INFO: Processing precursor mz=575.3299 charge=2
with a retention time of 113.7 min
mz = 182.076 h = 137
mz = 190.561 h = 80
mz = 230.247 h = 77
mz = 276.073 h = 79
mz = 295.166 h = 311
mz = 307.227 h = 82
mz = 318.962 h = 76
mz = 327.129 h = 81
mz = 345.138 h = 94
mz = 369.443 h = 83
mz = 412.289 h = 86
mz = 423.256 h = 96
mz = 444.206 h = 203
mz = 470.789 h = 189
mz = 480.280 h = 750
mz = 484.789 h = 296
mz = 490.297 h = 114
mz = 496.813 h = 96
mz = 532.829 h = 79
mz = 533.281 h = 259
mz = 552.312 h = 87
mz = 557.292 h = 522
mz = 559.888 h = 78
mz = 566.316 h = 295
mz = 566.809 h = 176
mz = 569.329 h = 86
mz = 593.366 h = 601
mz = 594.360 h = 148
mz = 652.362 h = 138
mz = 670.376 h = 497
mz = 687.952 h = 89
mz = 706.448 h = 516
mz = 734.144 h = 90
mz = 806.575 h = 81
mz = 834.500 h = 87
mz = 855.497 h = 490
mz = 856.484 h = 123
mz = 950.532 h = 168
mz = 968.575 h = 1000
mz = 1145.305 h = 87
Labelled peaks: y2+ +LY at 295.166 | y3+ +K at 423.256 | y4+ +G at 480.280 | y5+ +L at 593.366 | y6+ +I at 706.448 | y8+ +GA at 834.500 | b5+ at 444.206 | b6+ +I at 557.292 | b7+ +L at 670.376 | b9+ +GK at 855.497 | b10+ +L at 968.575 | b10++ at 484.789 | b7-H2O+ at 652.362 | prec-H2O++ at 566.316 | prec-NH3++ at 566.809 | int(TDGA) at 345.138 | int(ILGK) at 412.289
ID: VTDGAILGKLY
Confidence: 99%
Modifications: none | Share of listed intensity explained: 71% | Backbone bonds with an ion: 7 of 10 | Organism: Homo sapiens | Measured neutral mass: 1148.645 Da

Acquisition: The sample originates from Homo sapiens. Sample conditions: material: peripheral blood mononuclear cells; clinical group: acute myeloid leukemia; extract: HLA-bound peptides (immunoprecipitation). A protease was not used on the sample before the peptides were measured. Fragmentation mode: CID.